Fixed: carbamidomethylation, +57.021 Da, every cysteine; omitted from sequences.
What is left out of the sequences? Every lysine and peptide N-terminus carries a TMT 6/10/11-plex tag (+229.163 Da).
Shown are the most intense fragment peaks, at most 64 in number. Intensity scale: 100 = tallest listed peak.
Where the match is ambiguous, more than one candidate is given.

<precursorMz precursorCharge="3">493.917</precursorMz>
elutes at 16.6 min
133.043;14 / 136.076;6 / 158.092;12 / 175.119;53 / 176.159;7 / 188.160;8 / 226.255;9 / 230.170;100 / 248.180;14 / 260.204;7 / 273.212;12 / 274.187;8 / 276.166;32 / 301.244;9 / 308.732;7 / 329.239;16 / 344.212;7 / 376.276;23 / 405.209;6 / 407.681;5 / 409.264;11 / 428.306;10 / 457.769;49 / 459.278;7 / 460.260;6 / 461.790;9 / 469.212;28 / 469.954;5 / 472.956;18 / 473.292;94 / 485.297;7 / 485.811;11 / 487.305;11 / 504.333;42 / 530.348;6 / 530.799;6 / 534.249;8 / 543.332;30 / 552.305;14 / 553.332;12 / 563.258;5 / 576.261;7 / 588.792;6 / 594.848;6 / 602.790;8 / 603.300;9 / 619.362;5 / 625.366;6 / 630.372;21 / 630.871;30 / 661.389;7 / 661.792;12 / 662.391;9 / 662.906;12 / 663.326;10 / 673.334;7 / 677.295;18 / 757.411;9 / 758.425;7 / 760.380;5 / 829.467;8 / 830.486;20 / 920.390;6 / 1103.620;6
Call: VVDCSREETR
Assignment confidence: 0.99
Theoretical neutral mass: 1478.7350 Da
Share of listed intensity explained: 35%
Cleavages seen: 7 of 9
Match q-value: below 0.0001
From protein: High affinity cationic amino acid transporter 1 (SLC7A1, P30825)
Location: 18-27
Observed mass: 1478.729 Da
Order not fixed by the main ion series: C4-R6
Ions assigned:
  133.04 C(cam) immonium
  158.09 y1-NH3
  175.12 y1
  230.17 cleaved tag
  276.17 y2
  301.24 a1
  329.24 b1
  405.21 y3
  428.31 b2
  469.21 y7++
  534.25 y4
  543.33 b3
  576.26 y9++
  602.79 b8++
  673.33 y5-NH3
  920.39 y7-NH3

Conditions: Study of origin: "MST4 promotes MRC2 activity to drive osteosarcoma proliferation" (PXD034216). Taxonomy: Homo sapiens. Sample details: strain: SaOS-2; material: osteosarcoma cells; tmt mix: MST4 overexpression and empty vector control, three replicates each. The proteins had been digested by trypsin. How were the spectra acquired? On Orbitrap Fusion, using HCD.